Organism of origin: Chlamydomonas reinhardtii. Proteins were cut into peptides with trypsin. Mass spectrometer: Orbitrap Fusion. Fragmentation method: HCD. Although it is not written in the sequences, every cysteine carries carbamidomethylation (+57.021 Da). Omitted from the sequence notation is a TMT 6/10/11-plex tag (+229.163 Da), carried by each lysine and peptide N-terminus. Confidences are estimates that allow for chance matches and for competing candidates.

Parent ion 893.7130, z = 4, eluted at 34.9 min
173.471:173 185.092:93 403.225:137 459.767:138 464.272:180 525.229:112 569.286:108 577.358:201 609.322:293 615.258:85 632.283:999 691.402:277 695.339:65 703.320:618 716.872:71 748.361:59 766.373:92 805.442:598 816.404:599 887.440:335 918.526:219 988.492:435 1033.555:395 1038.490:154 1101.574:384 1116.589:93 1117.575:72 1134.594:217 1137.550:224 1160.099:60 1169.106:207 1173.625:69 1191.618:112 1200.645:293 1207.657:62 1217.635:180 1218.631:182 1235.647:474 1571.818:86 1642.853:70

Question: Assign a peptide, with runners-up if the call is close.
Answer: AYINNLDTTPGTGPDGLAGTNVVLTALAPECAR (99%)

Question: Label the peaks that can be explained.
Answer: 464.272 (b2), 525.229 (int(PGTGPD)), 577.358 (b3), 615.258 (y5-17), 632.283 (y5), 691.402 (b4), 703.320 (y6), 805.442 (b5), 816.404 (y7), 887.440 (y8), 918.526 (b6), 988.492 (y9), 1033.555 (b7), 1101.574 (y10), 1116.589 (b8-18), 1117.575 (b8-17), 1134.594 (b8), 1160.099 (y24-18^2+), 1169.106 (y24^2+), 1200.645 (y11), 1207.657 (a9), 1217.635 (b9-18), 1218.631 (b9-17), 1235.647 (b9), 1571.818 (y15), 1642.853 (y16)

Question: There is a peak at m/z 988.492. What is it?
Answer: m/z 988.492, ion y9, the last 9 residues (TALAPECAR), charge 1+.